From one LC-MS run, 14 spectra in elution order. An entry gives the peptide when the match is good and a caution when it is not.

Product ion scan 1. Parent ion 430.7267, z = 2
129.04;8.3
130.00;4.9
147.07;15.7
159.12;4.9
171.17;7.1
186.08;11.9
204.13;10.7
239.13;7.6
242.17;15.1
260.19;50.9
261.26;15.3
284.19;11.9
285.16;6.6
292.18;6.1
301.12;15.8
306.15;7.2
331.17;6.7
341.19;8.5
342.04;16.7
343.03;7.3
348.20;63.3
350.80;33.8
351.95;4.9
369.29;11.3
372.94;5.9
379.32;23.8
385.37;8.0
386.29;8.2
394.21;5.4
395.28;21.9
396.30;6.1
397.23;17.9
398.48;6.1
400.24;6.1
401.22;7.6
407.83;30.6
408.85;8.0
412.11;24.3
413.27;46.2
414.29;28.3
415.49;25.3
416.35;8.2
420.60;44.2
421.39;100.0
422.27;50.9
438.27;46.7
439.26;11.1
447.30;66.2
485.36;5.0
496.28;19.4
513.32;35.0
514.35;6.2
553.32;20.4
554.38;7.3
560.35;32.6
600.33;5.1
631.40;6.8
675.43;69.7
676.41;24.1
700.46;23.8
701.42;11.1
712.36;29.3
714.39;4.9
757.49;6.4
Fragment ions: y_1+ +K (147.07); y_3+ +SN (348.20); y_4+ +V (447.30); y_5+ +L (560.35); y_6+ +D (675.43); y_7++ +N (395.28); b_2+ +AN (186.08); b_3+ +D (301.12); b_5+ +LV (513.32); b_6+ +S (600.33); b_7+ +N (714.39); y_3-NH3+ (331.17); b_3-NH3+ (284.19); b_4-NH3+ (397.23); b_5-NH3+ (496.28); a_5+ (485.36); a_4+ or y_7-H2O++ (386.29); b_5+ 13C (514.35); y_6+ 13C (676.41)
Sequences that fit:
* ANDLVSNK (very strong, 99%)
Order not shown by the fragments: none

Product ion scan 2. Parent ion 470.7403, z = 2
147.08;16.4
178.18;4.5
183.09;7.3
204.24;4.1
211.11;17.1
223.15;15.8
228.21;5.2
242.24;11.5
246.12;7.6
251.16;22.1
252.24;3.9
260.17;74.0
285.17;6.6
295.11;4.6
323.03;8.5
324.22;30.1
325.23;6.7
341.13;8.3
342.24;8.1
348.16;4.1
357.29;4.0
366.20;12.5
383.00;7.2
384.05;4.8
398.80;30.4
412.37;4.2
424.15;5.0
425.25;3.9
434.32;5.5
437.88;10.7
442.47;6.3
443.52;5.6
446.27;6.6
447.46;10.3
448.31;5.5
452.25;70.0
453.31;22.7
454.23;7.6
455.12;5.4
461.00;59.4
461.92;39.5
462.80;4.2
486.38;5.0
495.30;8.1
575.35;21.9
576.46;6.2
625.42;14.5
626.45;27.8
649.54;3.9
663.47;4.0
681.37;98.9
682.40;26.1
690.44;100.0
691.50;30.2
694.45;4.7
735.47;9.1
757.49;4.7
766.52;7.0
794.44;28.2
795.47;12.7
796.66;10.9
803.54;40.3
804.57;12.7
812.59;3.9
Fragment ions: y_1+ +K (147.08); y_2+ +L (260.17); y_4+ +GE (446.27); y_5+ +E (575.35); y_6+ +D (690.44); y_7+ +I (803.54); b_2+ +HI (251.16); b_3+ +D (366.20); b_4+ +E (495.30); b_6+ +GE (681.37); b_7+ +L (794.44); y_2-H2O+ (242.24); b_3-H2O+ (348.16); a_2+ (223.15); y_5+ 13C (576.46); b_6+ 13C (682.40); y_6+ 13C (691.50); b_7+ 13C (795.47); y_7+ 13C (804.57)
Sequences that fit:
* HIDEGELK (very strong, 99%)
Order not shown by the fragments: G5-E6

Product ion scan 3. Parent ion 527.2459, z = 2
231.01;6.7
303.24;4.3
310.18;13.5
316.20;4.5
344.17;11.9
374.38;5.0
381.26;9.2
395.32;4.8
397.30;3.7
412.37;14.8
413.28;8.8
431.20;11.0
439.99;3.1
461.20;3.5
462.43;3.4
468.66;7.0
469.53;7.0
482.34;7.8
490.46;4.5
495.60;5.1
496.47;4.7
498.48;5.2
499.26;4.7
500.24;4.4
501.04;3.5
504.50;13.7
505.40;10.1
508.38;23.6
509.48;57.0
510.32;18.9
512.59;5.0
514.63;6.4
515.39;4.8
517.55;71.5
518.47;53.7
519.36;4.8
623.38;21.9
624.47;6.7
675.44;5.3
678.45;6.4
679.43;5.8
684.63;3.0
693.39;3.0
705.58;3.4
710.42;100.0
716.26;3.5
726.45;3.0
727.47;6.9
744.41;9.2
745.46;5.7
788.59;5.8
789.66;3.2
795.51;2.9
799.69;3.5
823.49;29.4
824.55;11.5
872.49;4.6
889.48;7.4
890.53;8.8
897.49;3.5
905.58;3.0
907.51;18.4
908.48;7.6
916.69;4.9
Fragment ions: y_2+ +YK (310.18); y_3+ +A (381.26); y_4+ +Q (509.48); y_5+ +N (623.38); y_6+ +S (710.42); y_7+ +L (823.49); y_7++ (412.37); b_3+ +DDL (344.17); b_4+ +S (431.20); b_7+ +NQA (744.41); b_8+ +Y (907.51); y_6-NH3+ (693.39); b_7-H2O+ (726.45); b_8-H2O+ (889.48); a_3+ (316.20); y_4+ 13C (510.32); y_5+ 13C (624.47); b_7+ 13C (745.46); y_7+ 13C (824.55); b_8+ 13C (908.48)
Sequences that fit:
* DDLSNQAYK (very strong, 99%)
Order not shown by the fragments: none

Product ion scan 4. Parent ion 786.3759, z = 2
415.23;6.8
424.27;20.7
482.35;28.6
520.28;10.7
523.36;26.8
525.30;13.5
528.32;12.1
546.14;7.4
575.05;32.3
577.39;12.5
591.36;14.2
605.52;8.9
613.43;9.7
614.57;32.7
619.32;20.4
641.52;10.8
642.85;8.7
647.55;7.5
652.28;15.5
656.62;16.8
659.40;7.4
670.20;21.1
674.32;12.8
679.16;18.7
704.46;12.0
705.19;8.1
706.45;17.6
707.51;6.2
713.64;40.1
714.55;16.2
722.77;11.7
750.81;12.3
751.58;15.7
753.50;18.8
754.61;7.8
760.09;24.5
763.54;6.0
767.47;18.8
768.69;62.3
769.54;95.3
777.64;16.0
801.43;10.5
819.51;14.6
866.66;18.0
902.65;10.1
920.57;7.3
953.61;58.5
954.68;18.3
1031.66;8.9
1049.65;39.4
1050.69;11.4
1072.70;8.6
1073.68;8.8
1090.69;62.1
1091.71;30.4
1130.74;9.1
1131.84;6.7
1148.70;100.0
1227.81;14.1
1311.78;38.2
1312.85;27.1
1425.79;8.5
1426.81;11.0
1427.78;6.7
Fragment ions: y_3+ +YNK (424.27); y_4+ +V (523.36); y_6+ +TE (753.50); y_7+ +L (866.66); y_8+ +S (953.61); y_9+ +H (1090.69); y_9++ (546.14); y_10+ +H (1227.81); y_10++ (614.57); y_11++ +E (679.16); b_4+ (482.35); b_5+ +H (619.32); b_6+ +S (706.45); b_7+ +L (819.51); b_8+ +T (920.57); b_9+ +E (1049.65); b_10+ +V (1148.70); b_10++ (575.05); b_11+ +Y (1311.78); b_11++ (656.62); b_12+ +N (1425.79); b_12++ (713.64); y_9-H2O+ (1072.70); y_9-NH3+ (1073.68); b_7-H2O+ (801.43); b_9-H2O+ (1031.66); b_10-H2O+ (1130.74); b_11-H2O++ (647.55); a_5+ (591.36); precursor-H2O++ (777.64); b_6+ 13C (707.51); y_6+ 13C (754.61); y_8+ 13C (954.68); b_9+ 13C (1050.69); y_9+ 13C (1091.71); b_10-H2O+ 13C (1131.84); b_11+ 13C (1312.85)
Sequences that fit:
* SQEHHSLTEVYNK (very strong, 99%)
Order not shown by the fragments: S1-Q2

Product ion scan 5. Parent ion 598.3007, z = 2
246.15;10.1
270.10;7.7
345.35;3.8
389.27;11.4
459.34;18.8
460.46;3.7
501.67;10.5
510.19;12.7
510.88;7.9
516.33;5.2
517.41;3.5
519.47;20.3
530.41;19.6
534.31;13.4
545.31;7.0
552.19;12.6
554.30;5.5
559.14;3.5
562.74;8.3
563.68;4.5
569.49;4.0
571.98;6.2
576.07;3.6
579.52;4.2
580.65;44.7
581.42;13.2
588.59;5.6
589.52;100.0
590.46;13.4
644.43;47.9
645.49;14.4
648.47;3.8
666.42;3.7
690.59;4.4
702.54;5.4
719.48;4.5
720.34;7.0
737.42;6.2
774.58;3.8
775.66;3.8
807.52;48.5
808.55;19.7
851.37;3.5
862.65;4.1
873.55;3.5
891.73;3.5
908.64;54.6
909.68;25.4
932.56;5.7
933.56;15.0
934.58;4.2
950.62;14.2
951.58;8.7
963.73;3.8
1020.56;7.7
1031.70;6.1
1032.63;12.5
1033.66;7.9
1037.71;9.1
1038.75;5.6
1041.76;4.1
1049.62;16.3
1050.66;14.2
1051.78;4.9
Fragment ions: y_2+ +VK (246.15); y_3+ +V (345.35); y_4+ +N (459.34); y_5+ +A (530.41); y_6+ +N (644.43); y_7+ +Y (807.52); y_8+ +T (908.64); y_9+ +E (1037.71); y_9++ (519.47); y_10++ +S (562.74); b_4+ (389.27); b_5+ +Y (552.19); b_6+ +N (666.42); b_7+ +A (737.42); b_8+ +N (851.37); b_9+ +V (950.62); b_10+ +V (1049.62); y_9-NH3+ (1020.56); b_3-H2O+ (270.10); b_5-H2O+ (534.31); b_6-H2O+ (648.47); b_7-H2O+ (719.48); b_7-NH3+ (720.34); b_9-H2O+ (932.56); b_9-NH3+ (933.56); b_10-H2O+ (1031.70); b_10-NH3+ (1032.63); precursor-H2O++ (589.52); y_4+ 13C (460.46); y_6+ 13C (645.49); y_7+ 13C (808.55); y_8+ 13C (909.68); b_9-NH3+ 13C (934.58); b_9+ 13C (951.58); b_10-NH3+ 13C (1033.66); y_9+ 13C (1038.75)
Sequences that fit:
* ASETYNANVVK (very strong, 99%)
Order not shown by the fragments: none

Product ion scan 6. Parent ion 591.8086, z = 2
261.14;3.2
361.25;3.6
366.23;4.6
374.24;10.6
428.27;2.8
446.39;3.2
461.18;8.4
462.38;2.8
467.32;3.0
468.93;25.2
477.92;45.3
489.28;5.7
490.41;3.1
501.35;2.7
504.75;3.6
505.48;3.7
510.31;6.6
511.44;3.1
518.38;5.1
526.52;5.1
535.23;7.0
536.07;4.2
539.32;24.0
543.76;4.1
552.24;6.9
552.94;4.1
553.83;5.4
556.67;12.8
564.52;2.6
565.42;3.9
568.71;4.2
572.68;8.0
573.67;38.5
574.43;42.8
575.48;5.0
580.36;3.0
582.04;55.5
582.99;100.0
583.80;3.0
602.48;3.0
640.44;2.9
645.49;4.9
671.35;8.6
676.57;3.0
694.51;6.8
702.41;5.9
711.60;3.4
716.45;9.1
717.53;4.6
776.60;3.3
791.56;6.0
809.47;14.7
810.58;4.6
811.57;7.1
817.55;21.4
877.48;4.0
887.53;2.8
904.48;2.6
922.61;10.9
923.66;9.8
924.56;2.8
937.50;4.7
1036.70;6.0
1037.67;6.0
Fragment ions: y_3+ +INK (374.24); y_4+ +D (489.28); y_5+ +I (602.48); y_6+ +N (716.45); y_7+ +T (817.55); y_8++ +H (477.92); b_3+ +LDH (366.23); b_4+ +T (467.32); b_6+ +NI (694.51); b_7+ +D (809.47); b_8+ +I (922.61); b_9+ +N (1036.70); y_8-H2O++ (468.93); b_7-H2O+ (791.56); b_8-H2O+ (904.48); precursor-H2O++ (582.99); y_6+ 13C (717.53); b_7+ 13C (810.58)
Sequences that fit:
* LDHTNIDINK (very strong, 99%)
Order not shown by the fragments: L1-D2

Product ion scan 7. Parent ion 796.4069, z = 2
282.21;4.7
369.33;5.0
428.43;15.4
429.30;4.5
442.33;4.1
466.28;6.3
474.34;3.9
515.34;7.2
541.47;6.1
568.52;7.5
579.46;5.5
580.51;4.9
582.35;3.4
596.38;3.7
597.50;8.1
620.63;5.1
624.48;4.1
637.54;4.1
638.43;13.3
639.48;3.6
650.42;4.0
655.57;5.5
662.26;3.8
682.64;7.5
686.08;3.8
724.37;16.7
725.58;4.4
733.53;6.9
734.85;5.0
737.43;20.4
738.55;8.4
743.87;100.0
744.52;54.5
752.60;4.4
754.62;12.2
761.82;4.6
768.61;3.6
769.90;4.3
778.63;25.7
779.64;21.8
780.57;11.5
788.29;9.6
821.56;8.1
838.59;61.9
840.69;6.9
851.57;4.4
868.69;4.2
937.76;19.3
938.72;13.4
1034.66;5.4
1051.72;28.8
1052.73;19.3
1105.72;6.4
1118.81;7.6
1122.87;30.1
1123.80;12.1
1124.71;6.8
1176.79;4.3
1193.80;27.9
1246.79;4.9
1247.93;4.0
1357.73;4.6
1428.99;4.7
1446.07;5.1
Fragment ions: y_4+ (474.34); y_6+ +SY (724.37); y_7+ +N (838.59); y_9+ +NV (1051.72); y_10+ +A (1122.87); y_11+ +A (1193.80); y_11++ (597.50); b_6+ (541.47); b_7+ +N (655.57); b_8+ +V (754.62); b_9+ +N (868.69); b_11+ +SY (1118.81); b_12+ +Q (1246.79); y_7-NH3+ (821.56); y_9-NH3+ (1034.66); y_10-NH3+ (1105.72); y_11-NH3+ (1176.79); b_7-NH3+ (638.43); b_9-NH3+ (851.57); b_13-NH3+ (1357.73); b_14-NH3+ (1428.99); a_9+ (840.69); y_8+ or b_10-H2O+ (937.76); b_7-NH3+ 13C (639.48); y_9+ 13C (1052.73); y_10+ 13C (1123.80); b_12+ 13C (1247.93)
Sequences that fit:
* IGVEAANVNSYQQAK (very strong, 99%)
Order not shown by the fragments: I1-E4, S10-Y11, Q13-K15

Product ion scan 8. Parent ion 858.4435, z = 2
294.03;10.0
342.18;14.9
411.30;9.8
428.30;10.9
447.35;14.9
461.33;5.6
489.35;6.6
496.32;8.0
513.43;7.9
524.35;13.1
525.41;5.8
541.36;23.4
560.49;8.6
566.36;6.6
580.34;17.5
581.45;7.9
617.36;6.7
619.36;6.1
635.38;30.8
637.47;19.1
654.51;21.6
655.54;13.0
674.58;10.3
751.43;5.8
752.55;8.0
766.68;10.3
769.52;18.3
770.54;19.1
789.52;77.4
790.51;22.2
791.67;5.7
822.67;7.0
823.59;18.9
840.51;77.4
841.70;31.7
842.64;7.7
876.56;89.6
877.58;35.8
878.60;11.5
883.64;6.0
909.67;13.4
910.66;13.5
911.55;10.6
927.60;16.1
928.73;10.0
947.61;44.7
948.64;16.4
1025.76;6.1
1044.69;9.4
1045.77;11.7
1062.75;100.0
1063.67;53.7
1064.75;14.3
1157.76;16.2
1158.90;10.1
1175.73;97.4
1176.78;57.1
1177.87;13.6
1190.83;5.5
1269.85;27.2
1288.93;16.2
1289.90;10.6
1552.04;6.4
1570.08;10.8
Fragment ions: y_5+ (447.35); y_6+ +I (560.49); y_7+ +N (674.58); y_8+ +N[Deamidated] (789.52); y_9+ +S (876.56); y_10+ +A (947.61); y_11+ +D (1062.75); y_12+ +I (1175.73); y_13+ +I (1288.93); y_15++ +NE (766.68); b_4+ (428.30); b_5+ +I (541.36); b_6+ +I (654.51); b_7+ +D (769.52); b_8+ +A (840.51); b_9+ +S (927.60); b_12+ +N[Deamidated]NI (1269.85); y_11-H2O+ (1044.69); y_12-H2O+ (1157.76); b_4-NH3+ (411.30); b_5-NH3+ (524.35); b_6-NH3+ (637.47); b_7-H2O+ (751.43); b_7-NH3+ (752.55); b_8-H2O+ (822.67); b_8-NH3+ (823.59); b_9-H2O+ (909.67); b_9-NH3+ (910.66); b_16-H2O+ (1552.04); a_5+ (513.43); b_5-NH3+ 13C (525.41); y_8+ 13C (790.51); b_8+ 13C (841.70); y_9+ 13C (877.58); b_9+ 13C (928.73); y_10+ 13C (948.64); y_11+ 13C (1063.67); y_12-H2O+ 13C (1158.90); y_12+ 13C (1176.78); y_13+ 13C (1289.90)
Sequences that fit:
* LANEIIDASN[Deamidated]NIGGSVK (moderate, 80%)
* LANEIIDASNN[Deamidated]IGGSVK (very weak, 20%)

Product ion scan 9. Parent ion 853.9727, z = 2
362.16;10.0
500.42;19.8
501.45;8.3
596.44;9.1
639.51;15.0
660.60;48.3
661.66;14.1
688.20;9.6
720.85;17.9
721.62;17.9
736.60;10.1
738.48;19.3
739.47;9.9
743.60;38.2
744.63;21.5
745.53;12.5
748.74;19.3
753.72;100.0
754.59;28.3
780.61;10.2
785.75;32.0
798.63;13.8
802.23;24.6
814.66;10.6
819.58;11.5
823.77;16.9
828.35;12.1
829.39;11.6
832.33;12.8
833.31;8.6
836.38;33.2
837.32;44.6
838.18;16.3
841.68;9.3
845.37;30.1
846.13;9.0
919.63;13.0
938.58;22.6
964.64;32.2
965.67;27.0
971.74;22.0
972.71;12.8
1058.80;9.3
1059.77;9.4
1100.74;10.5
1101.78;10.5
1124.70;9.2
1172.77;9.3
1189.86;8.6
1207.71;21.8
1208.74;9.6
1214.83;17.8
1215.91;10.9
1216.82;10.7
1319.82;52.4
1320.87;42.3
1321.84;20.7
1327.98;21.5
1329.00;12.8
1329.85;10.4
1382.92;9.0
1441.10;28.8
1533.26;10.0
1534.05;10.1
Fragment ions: y_4+ (500.42); y_6+ +KN[Deamidated] (743.60); y_8+ +LD (971.74); y_9+ +E (1100.74); y_10+ +N (1214.83); y_11+ +L (1327.98); y_12+ +I (1441.10); y_13++ +E (785.75); b_6+ (736.60); b_8+ +LD (964.64); b_10+ +KN[Deamidated] (1207.71); precursor-H2O++ (845.37); y_4+ 13C (501.45); y_6+ 13C (744.63); y_8+ 13C (972.71); b_10+ 13C (1208.74); y_10+ 13C (1215.91); y_11+ 13C (1329.00)
Sequences that fit:
* HEILNELDKN[Deamidated]LVIR (strong, 95%)
Order not shown by the fragments: L7-D8, K9-N10, L11-R14

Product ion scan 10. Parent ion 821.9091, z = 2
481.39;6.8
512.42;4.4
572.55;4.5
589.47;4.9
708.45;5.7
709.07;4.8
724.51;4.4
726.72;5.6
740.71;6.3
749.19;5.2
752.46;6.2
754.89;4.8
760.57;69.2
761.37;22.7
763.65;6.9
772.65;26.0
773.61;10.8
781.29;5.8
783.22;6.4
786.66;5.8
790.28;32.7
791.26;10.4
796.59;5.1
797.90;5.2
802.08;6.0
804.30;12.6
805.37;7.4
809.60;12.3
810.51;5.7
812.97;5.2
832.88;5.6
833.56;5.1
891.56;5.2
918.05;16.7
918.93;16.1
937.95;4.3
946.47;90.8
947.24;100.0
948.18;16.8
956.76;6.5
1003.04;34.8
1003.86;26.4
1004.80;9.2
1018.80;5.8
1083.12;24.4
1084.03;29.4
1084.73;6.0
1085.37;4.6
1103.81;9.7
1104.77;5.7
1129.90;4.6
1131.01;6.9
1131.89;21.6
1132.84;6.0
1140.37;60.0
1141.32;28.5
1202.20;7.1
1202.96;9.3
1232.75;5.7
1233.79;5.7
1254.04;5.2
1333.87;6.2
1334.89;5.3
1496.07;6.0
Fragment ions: y_5+ (589.47); y_6+ +Y (752.46); y_7+ +G (809.60); y_9+ +M[Oxidation]F (1103.81); y_10+ +E (1232.75); y_13++ +PLT (772.65); b_8+ (891.56); y_9-H2O+ (1085.37); a_5+ (512.42); precursor-H2O++ (812.97); y_7+ 13C (810.51); y_9+ 13C (1104.77)
Sequences that fit:
* VPLTEM[Oxidation]FGYATELR (strong, 85%)
Order not shown by the fragments: P2-T4, M6-F7, A10-R14

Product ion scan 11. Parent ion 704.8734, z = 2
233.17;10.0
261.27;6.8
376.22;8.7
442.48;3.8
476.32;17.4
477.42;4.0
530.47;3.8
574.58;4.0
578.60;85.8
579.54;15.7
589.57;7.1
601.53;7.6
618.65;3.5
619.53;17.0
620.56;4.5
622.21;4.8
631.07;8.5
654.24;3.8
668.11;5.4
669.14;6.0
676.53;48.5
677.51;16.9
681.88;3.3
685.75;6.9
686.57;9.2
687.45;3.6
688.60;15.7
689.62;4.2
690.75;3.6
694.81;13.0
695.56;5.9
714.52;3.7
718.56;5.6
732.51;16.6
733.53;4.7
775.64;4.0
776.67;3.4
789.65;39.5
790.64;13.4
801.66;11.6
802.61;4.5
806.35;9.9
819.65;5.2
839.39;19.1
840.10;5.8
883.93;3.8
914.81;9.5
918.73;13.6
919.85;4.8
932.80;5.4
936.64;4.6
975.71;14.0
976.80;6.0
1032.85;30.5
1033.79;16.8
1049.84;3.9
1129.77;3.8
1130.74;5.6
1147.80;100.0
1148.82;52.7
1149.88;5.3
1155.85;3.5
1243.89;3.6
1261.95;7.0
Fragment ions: y_4+ (476.32); y_5+ +I (589.57); y_6+ +S (676.53); y_7+ +I (789.65); y_8+ +E (918.73); y_9+ +G (975.71); y_10+ +G (1032.85); y_11+ +D (1147.80); y_11++ (574.58); y_12++ +L (631.07); b_2+ +FL (261.27); b_3+ +D (376.22); b_6+ +GGE (619.53); b_7+ +I (732.51); b_8+ +S (819.65); b_9+ +I (932.80); b_12+ +SEL (1261.95); y_11-H2O+ (1129.77); b_6-H2O+ (601.53); b_7-H2O+ (714.52); b_8-H2O+ (801.66); b_9-H2O+ (914.81); a_2+ (233.17); precursor-H2O++ (695.56); y_4+ 13C (477.42); b_6+ 13C (620.56); y_6+ 13C (677.51); b_7+ 13C (733.53); y_7+ 13C (790.64); b_8-H2O+ 13C (802.61); y_8+ 13C (919.85); y_9+ 13C (976.80); y_10+ 13C (1033.79); y_11+ 13C (1148.82)
Sequences that fit:
* FLDGGEISISELK selected as M+1 (very strong, 99%)
Order not shown by the fragments: S10-L12

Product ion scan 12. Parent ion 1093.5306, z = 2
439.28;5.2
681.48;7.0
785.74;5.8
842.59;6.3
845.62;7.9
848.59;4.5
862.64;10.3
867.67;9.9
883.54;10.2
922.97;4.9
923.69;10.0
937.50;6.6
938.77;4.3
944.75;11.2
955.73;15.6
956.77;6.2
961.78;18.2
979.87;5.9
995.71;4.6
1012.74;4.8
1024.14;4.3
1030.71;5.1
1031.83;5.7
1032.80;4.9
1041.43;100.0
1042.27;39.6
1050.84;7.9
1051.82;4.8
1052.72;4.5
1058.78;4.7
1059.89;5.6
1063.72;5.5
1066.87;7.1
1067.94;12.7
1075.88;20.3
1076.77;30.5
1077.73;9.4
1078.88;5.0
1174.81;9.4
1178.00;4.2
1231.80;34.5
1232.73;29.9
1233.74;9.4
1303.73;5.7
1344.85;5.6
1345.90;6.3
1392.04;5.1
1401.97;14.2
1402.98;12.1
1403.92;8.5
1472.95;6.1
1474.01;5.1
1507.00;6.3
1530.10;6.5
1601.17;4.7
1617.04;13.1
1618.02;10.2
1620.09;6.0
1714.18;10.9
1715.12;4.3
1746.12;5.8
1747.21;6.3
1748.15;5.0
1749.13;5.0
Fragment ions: y_3+ +YEK (439.28); y_5+ +LE (681.48); y_7+ +SD (883.54); y_8+ +F (1030.71); y_10+ +SG (1174.81); y_11+ +G (1231.80); y_12+ +L (1344.85); y_13+ +G (1401.97); y_14+ +A (1472.95); y_15+ +G (1530.10); y_16+ +S (1617.04); y_17+ +E (1746.12); y_19++ +LV (979.87); b_8+ (785.74); b_9+ +G (842.59); b_10+ +L (955.73); b_14+ (1303.73); b_17-H2O+ (1601.17); b_10+ 13C (956.77); y_11+ 13C (1232.73); y_13+ 13C (1402.98); y_14+ 13C (1474.01); y_16+ 13C (1618.02); y_17+ 13C (1747.21)
Sequences that fit:
* EVLVESGAGLGSGFSDLEYEK (very strong, 99%)
Order not shown by the fragments: E1-V2, L3-V4, S12-G13, S15-D16, L17-E18, Y19-K21

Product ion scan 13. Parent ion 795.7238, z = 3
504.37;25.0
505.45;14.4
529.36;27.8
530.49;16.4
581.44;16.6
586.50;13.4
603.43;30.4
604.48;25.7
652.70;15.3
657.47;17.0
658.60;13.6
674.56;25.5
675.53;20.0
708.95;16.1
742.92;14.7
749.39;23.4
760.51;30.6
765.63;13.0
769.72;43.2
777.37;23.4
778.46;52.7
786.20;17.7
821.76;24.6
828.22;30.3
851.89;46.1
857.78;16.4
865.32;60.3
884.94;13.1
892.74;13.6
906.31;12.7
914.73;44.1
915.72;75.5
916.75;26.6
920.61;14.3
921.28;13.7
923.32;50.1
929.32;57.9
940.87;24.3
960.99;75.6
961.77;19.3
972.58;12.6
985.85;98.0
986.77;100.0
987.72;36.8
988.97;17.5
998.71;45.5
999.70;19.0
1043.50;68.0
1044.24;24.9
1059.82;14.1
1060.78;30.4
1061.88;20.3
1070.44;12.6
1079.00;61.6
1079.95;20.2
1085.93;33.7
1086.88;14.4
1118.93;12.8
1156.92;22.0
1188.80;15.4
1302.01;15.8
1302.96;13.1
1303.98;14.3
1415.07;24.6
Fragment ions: y_5+ (603.43); y_13++ (821.76); y_14++ +S (865.32); y_15++ +Q (929.32); y_16++ +L (985.85); y_17++ +D (1043.50); y_18++ +A (1079.00); b_5+ (529.36)
Sequences that fit:
* NDADLQSYFFNEIKPEEVVK (strong, 85%)
Order not shown by the fragments: N1-D2, Y8-P15, E16-K20

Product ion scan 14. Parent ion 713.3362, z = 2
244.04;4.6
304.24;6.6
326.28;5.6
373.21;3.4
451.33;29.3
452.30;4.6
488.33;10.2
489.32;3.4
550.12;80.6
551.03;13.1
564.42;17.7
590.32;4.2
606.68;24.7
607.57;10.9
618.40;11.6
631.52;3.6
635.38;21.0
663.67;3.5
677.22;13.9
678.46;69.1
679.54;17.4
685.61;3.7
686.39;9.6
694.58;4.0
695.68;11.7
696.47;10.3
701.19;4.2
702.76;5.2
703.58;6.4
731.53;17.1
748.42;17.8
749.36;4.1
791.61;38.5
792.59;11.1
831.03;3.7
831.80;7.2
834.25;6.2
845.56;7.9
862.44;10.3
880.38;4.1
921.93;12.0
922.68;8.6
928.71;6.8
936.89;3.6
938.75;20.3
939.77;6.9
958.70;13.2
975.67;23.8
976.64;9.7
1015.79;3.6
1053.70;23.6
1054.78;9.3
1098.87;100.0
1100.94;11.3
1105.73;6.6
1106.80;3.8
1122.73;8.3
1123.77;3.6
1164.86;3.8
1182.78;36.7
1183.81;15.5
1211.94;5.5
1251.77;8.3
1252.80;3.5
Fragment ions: y_2+ +ER (304.24); y_3+ +F (451.33); y_4+ +L (564.42); y_5+ +N (678.46); y_6+ +I (791.61); y_7+ +F (938.75); y_8+ +D (1053.70); y_9+ +E (1182.78); b_3+ +[Carbamidomethyl]-GEE (373.21); b_4+ +D (488.33); b_5+ +F (635.38); b_6+ +I (748.42); b_7+ +N (862.44); b_8+ +L (975.67); b_9+ +F (1122.73); b_10+ +E (1251.77); y_9-H2O+ (1164.86); b_7-NH3+ (845.56); b_9-NH3+ (1105.73); y_3+ 13C (452.30); b_4+ 13C (489.32); y_5+ 13C (679.54); b_6+ 13C (749.36); y_6+ 13C (792.59); y_7+ 13C (939.77); b_8+ 13C (976.64); y_8+ 13C (1054.78); b_9-NH3+ 13C (1106.80); b_9+ 13C (1123.77); y_9+ 13C (1183.81); b_10+ 13C (1252.80)
Sequences that fit:
* [Carbamidomethyl]-GEEDFINLFER (weak, 45%)
* GE[Carbamidomethyl]EDFINLFER (very weak, 25%)

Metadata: Organisms in this study: Mycoplasmoides genitalium G37 and Mycoplasma mycoides subsp. capri str. GM12. The study tests whether the surface protein hexosylation system, which uses hexoses cleaved from exogenous oligosaccharides, is conserved in minimal-genome mycoplasmas, including the synthetic minimal bacterium JCVI-Syn3A. Membrane-enriched proteins were digested and analysed by LC-MS/MS to find hexosylated peptides and sites. Cleavage enzyme: trypsin. The instrument in this experiment was LTQ Orbitrap Velos Pro. MS2 resolution: low (0.5 m/z tolerance).